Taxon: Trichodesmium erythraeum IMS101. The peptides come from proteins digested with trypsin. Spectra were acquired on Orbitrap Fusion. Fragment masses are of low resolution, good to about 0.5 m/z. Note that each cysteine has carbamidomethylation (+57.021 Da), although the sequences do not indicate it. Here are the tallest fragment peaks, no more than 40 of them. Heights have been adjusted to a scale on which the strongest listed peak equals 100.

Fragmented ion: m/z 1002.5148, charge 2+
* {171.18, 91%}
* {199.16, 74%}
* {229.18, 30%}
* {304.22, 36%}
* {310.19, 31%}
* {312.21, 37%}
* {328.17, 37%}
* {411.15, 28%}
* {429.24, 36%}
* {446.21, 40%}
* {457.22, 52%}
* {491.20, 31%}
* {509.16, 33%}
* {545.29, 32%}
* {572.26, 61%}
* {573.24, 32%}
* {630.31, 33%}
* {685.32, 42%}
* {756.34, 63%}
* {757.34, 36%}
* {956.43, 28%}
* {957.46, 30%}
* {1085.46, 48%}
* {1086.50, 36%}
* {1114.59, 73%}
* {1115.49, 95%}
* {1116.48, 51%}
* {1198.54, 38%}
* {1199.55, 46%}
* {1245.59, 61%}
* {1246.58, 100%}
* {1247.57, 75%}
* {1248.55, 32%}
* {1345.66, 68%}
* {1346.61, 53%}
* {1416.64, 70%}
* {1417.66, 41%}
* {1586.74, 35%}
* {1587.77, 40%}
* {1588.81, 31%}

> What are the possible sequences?
VVETYDVIETVALDFYK
Confidence in the match: very high
Also possible: none found

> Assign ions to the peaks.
{"171.18": "a2", "199.16": "b2", "756.34": "y6", "572.26": "y4", "457.22": "y3", "1085.46": "y9", "685.32": "y5", "1198.54": "y10", "328.17": "b3", "429.24": "b4", "1086.50": "y9 M+1", "757.34": "y6 M+1", "310.19": "y2", "411.15": "b4-H2O", "956.43": "y8"}

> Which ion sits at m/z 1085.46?
That's y9 at m/z 1085.46, in other words the last 9 residues (ETVALDFYK), charge 1+.

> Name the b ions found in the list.
b2, b3 and b4.

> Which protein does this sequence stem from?
FeMo cofactor biosynthesis protein NifB (Tery_4133, Q10X83), residues 464 to 480; the same sequence is also encoded elsewhere (other genes: 1).